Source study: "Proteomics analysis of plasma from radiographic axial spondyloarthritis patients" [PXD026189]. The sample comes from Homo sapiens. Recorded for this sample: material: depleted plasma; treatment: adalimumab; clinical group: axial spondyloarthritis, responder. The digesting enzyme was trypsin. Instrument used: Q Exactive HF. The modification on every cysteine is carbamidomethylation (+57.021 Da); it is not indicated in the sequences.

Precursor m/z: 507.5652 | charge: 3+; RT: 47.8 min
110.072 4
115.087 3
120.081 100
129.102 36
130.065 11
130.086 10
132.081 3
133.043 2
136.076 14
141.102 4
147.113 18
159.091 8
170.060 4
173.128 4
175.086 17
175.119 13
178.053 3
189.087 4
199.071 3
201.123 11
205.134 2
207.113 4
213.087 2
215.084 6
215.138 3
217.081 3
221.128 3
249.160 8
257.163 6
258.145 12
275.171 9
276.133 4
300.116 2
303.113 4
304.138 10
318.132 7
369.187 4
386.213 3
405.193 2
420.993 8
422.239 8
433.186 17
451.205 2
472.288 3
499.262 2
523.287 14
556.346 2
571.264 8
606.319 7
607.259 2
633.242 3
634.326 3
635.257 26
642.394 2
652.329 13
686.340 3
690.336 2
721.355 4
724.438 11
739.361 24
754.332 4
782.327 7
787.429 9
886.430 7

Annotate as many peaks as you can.
120.08 imm F, 129.10 y1-H2O, 130.09 y1-NH3, 147.11 y1, 159.09 imm W, 189.09 internal SE-CO, 199.07 internal SE-H2O, 217.08 internal SE, 257.16 y2-H2O, 258.15 y2-NH3, 275.17 y2, 276.13 internal FQ, 318.13 b4^2, 369.19 b3-CH4SO, 405.19 a3, 422.24 y3, 433.19 b3, 523.29 y4, 571.26 b4-CH4SO, 635.26 b4, 652.33 y5, 721.36 y6-H2O, 739.36 y6, 754.33 a5, 782.33 b5, 886.43 y7

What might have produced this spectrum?
M(+15.99)REW(+15.99)FSETFQK
Estimated confidence: probable

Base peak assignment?
What appears at m/z 120.081 is imm F, namely the immonium ion of phenylalanine.

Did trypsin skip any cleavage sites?
1 skipped, after R2.

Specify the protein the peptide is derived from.
Apolipoprotein C-I (APOC1, P02654), residues 64 to 74.

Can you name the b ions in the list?
b3, b4 and b5.